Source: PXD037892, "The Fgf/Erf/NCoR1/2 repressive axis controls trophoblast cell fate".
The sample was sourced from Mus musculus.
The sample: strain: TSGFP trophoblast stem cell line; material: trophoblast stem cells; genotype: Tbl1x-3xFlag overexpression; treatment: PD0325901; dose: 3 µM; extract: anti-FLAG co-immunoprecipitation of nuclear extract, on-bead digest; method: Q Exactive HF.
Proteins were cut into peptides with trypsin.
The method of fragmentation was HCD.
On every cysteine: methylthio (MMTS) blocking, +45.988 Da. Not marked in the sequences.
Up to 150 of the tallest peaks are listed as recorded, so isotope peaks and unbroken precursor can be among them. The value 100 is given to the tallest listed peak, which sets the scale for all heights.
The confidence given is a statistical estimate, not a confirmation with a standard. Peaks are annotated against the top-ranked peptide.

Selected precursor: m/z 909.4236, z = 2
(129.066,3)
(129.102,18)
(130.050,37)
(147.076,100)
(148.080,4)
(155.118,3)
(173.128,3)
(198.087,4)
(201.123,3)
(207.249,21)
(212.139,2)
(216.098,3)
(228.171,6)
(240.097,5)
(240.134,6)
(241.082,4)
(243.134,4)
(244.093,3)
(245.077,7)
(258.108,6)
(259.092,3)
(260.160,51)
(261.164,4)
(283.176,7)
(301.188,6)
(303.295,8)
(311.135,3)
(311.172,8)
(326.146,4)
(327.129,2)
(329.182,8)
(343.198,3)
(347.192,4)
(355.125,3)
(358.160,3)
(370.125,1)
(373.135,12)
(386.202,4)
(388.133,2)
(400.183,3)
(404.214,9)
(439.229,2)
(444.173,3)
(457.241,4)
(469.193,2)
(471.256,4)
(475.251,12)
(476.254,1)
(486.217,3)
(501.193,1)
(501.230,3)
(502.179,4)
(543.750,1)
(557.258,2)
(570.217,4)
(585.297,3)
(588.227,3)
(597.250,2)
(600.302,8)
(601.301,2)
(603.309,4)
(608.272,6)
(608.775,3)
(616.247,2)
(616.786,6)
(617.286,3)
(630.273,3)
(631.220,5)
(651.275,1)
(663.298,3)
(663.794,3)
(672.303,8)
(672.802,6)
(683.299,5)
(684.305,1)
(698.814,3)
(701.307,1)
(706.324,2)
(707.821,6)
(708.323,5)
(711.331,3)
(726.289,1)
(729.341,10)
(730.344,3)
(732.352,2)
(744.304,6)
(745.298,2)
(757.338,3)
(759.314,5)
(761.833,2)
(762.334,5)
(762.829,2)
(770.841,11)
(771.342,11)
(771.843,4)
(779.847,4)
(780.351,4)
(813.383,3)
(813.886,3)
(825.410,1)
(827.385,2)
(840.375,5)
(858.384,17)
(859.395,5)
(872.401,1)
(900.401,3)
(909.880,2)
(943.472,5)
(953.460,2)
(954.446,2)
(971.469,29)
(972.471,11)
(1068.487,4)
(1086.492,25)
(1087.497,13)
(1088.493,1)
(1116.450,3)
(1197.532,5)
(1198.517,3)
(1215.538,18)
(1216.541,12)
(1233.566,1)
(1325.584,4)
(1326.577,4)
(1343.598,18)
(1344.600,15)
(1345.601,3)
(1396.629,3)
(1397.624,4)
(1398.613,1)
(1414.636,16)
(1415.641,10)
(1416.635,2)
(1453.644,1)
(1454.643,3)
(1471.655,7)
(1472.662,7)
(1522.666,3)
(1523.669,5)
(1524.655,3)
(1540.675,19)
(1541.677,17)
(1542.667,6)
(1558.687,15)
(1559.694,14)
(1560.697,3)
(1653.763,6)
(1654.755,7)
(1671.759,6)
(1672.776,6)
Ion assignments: 129.066 [y1-H2O]; 130.050 [y1-NH3]; 147.076 [y1]; 148.080 [y1 isotope]; 173.128 [internal-SI-CO]; 198.087 [internal-AGS-H2O]; 201.123 [internal-SI]; 216.098 [internal-AGS]; 228.171 [b2]; 240.097 [internal-QE-H2O]; 241.082 [internal-EE-H2O]; 243.134 [y2-NH3]; 244.093 [internal-DQ]; 245.077 [internal-DE]; 258.108 [internal-QE]; 259.092 [internal-EE]; 260.160 [y2]; 261.164 [y2 isotope]; 329.182 [y3-H2O]; 343.198 [b3]; 347.192 [y3]; 355.125 [internal-DQE-H2O]; 358.160 [internal-ELD]; 370.125 [internal-EEE-H2O]; 373.135 [internal-DQE]; 386.202 [y4-H2O]; 388.133 [internal-EEE]; 404.214 [y4]; 444.173 [internal-DEQA]; 457.241 [y5-H2O]; 471.256 [b4]; 475.251 [y5]; 476.254 [y5 isotope]; 486.217 [internal-LDEQ]; 501.230 [internal-KDQE]; 502.179 [internal-DQEE]; 543.750 [b9^2]; 585.297 [y6-H2O]; 600.302 [b5]; 601.301 [b5 isotope]; 603.309 [y6]; 608.272 [b10^2]; 608.775 [b10^2 isotope]; 663.298 [b11-H2O^2]; 663.794 [b11-H2O^2 isotope]; 672.303 [b11^2]; 672.802 [b11^2 isotope]; 698.814 [b12-H2O^2]; 707.821 [b12^2]; 708.323 [b12^2 isotope]; 711.331 [b6-H2O]; 729.341 [b6]; 730.344 [b6 isotope]; 732.352 [y7]; 770.841 [b14-H2O^2]; 771.342 [b14-H2O^2 isotope]; 771.843 [b14-H2O^2 2nd isotope]; 779.847 [b14^2]; 780.351 [b14^2 isotope]; 827.385 [b15-H2O^2]; 840.375 [b7-H2O]; 858.384 [b7]; 859.395 [b7 isotope]; 943.472 [a8]; 953.460 [b8-H2O]; 954.446 [b8-NH3]; 971.469 [b8]; 972.471 [b8 isotope]; 1068.487 [b9-H2O]; 1086.492 [b9]; 1087.497 [b9 isotope]; 1088.493 [b9 2nd isotope]; 1197.532 [b10-H2O]; 1198.517 [b10-NH3]; 1215.538 [b10]; 1216.541 [b10 isotope]; 1325.584 [b11-H2O]; 1326.577 [b11-NH3]; 1343.598 [b11]; 1344.600 [b11 isotope]; 1345.601 [b11 2nd isotope]; 1396.629 [b12-H2O]; 1397.624 [b12-H2O isotope]; 1414.636 [b12]; 1415.641 [b12 isotope]; 1416.635 [b12 2nd isotope]; 1453.644 [b13-H2O]; 1471.655 [b13]; 1472.662 [b13 isotope]; 1540.675 [b14-H2O]; 1541.677 [b14-H2O isotope]; 1542.667 [b14-H2O 2nd isotope]; 1558.687 [b14]; 1559.694 [b14 isotope]; 1560.697 [b14 2nd isotope]; 1653.763 [b15-H2O]; 1654.755 [b15-H2O isotope]; 1671.759 [b15]; 1672.776 [b15 isotope]
Potential peptides:
* VKDQEEELDEQAGSIQ (confidence 95%)
PTMs: none; Precursor error: -0.0 ppm; Explained intensity: 80%; Backbone bonds with an ion: 14 of 15; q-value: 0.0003; Protein's organism: Mus musculus; Residues the ladder does not order: V1-K2